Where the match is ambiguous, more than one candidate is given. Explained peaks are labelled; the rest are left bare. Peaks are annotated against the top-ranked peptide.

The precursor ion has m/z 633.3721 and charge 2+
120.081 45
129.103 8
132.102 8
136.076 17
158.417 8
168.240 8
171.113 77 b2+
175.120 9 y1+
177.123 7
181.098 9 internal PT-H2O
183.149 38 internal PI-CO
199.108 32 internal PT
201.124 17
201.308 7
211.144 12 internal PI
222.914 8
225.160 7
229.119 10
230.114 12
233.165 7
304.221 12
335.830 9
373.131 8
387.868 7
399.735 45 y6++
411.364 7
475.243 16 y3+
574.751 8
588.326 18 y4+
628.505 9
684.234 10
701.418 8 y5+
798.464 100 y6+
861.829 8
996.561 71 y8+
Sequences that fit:
1. IGVPTPIINWR - 99%
Mods: none
Chemical formula: C60H96N16O14
Monoisotopic mass: 1264.7292 Da
Bonds covered: 7 of 10
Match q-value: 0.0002
Protein match: Basement membrane-specific heparan sulfate proteoglycan core protein (HSPG2, P98160)
Location: 431-441
Organism: Homo sapiens
Termini: one end was not made by the enzyme
Order not fixed by the main ion series: I1-G2, P4-T5, N9-W10

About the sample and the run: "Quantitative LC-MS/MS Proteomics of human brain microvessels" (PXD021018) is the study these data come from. Biological source: Homo sapiens. Conditions of this sample: material: brain microvessels; extract: tryptic peptides (FASP). The enzyme used for digestion was trypsin. Measured on Q Exactive HF (HCD).